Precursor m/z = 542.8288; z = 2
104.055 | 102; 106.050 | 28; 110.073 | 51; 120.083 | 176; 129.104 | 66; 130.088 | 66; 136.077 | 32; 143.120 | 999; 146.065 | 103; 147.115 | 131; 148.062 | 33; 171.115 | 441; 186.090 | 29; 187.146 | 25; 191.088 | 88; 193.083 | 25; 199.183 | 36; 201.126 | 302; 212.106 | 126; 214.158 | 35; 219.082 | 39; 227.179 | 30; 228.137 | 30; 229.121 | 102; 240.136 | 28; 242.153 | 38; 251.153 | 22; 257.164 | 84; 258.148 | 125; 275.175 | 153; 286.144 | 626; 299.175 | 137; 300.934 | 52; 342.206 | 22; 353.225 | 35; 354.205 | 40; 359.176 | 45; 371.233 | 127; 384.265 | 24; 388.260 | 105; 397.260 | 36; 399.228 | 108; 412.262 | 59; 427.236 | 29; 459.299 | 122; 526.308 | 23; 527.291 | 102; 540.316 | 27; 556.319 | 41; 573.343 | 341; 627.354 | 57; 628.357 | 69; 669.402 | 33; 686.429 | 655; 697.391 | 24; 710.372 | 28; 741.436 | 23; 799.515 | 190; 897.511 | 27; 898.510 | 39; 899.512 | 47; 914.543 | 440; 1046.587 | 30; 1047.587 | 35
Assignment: GLDILNALQK (very high)
Modified residues: none
Matched intensity: 78%
Measured neutral mass: 1083.643 Da
Residues the ladder does not order: G1-L2
Fragment annotation: y1 at 147.115; y2 at 275.175; y3 at 388.260; y4 at 459.299; y5 at 573.343; y6 at 686.429; y7 at 799.515; y8 at 914.543; b2 at 171.115; b3 at 286.144; b4 at 399.228; b7 at 697.391; y1-18 at 129.104; y1-17 at 130.088; y2-18 at 257.164; y3-17 at 371.233; y5-17 at 556.319; y6-17 at 669.402; y8-17 at 897.511; a2 at 143.120; a3 at 258.148; internal NA at 186.090; internal IL-28 at 199.183; internal LD-28 at 201.126; internal LQ-28 at 214.158; internal IL at 227.179; internal LN at 228.137; internal LD at 229.121; internal LQ at 242.153; internal LNA at 299.175; internal LDI at 342.206; internal ILNA at 412.262; internal NALQ at 427.236

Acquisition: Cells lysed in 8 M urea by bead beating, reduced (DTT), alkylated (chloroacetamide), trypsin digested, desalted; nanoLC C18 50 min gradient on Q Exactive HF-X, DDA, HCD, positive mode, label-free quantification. Conditions of this sample: material: bacterial cells; medium: meat simulation medium; time: exponential growth phase. The digest was prepared with trypsin. Instrument used: Q Exactive HF-X. Fragmentation used: HCD.